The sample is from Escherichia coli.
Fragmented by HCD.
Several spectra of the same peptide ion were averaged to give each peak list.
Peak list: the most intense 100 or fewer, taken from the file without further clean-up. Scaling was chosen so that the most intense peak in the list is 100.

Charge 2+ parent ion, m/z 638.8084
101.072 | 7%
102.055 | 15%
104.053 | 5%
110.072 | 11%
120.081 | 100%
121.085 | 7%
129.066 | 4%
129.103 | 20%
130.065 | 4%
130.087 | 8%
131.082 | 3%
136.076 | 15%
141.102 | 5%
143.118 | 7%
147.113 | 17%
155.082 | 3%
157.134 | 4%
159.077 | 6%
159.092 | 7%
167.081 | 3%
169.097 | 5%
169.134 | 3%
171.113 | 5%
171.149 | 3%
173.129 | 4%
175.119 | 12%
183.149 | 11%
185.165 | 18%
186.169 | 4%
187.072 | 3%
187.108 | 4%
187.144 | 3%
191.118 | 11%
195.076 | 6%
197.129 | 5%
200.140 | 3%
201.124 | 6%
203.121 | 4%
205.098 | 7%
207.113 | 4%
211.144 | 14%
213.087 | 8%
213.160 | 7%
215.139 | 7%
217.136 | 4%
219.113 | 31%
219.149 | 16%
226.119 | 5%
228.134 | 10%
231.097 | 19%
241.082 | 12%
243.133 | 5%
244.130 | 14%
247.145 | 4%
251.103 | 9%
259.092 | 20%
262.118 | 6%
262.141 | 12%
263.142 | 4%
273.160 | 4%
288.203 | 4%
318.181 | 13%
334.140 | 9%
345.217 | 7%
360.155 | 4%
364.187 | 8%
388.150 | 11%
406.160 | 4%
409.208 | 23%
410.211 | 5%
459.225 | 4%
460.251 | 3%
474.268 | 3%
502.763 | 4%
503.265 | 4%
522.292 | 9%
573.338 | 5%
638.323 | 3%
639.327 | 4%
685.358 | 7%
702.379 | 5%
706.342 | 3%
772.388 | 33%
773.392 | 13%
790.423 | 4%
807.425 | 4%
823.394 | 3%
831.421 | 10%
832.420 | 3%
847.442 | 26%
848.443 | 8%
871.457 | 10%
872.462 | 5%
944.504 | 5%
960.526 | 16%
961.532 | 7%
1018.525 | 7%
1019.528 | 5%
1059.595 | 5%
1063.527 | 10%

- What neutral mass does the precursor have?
  1275.602 Da. Working: subtract the proton mass 1.00728 from the m/z, then multiply by 2.

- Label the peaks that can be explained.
  147.11 -> y1 +K; 262.14 -> y2 +D; 409.21 -> y3 +F; 522.29 -> y4 +I; 685.36 -> y5 +Y; 772.39 -> y6 +S; 871.46 -> y7 +V; 1018.53 -> y8 +F; 259.09 -> b2 +EE; 406.16 -> b3 +F; 129.10 -> y1-H2O; 130.09 -> y1-NH3; 244.13 -> y2-H2O; 241.08 -> b2-H2O; 388.15 -> b3-H2O; 102.06 -> a1; 231.10 -> a2; 364.19 -> internal SYI; 120.08 -> Imm-F; 136.08 -> Imm-Y; 121.09 -> Imm-F M+1; 263.14 -> y2 M+1; 410.21 -> y3 M+1; 773.39 -> y6 M+1; 872.46 -> y7 M+1; 1019.53 -> y8 M+1

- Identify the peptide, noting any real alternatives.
  EEFVSYIFDK [confident]

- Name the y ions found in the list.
  y1, y2, y3, y4, y5, y6, y7 and y8.